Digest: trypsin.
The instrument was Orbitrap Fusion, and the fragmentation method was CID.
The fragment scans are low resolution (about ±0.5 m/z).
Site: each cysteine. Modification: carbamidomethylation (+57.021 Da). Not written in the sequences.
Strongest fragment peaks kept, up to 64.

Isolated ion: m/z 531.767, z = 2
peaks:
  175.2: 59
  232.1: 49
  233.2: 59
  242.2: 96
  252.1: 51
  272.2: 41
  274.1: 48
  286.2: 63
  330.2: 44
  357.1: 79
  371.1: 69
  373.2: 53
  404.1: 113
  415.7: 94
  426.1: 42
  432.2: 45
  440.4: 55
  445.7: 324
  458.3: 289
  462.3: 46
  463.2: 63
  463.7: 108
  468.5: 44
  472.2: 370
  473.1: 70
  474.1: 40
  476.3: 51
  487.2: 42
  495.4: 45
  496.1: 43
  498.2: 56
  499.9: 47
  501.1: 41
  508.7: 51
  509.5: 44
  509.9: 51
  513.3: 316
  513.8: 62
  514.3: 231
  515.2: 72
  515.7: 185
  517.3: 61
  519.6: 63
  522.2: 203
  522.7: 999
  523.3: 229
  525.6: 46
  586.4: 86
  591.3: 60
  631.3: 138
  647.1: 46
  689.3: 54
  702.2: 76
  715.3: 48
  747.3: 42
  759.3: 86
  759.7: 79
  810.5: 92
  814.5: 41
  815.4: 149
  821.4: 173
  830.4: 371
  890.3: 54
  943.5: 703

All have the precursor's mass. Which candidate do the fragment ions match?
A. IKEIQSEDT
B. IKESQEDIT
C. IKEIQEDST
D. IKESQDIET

The answer is B, IKESQEDIT. The matched b and y ions number 5 for A, 11 for B, 5 for C and 8 for D.

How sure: 0.99
Peaks accounted for: 233.2 -> y2 | 821.4 -> y7 | 242.2 -> b2 | 458.3 -> b4 | 586.4 -> b5 | 715.3 -> b6 | 830.4 -> b7 | 415.7 -> b7^2 | 943.5 -> b8 | 472.2 -> b8^2 | 330.2 -> y3-H2O | 440.4 -> b4-H2O | 522.7 -> precursor-H2O^2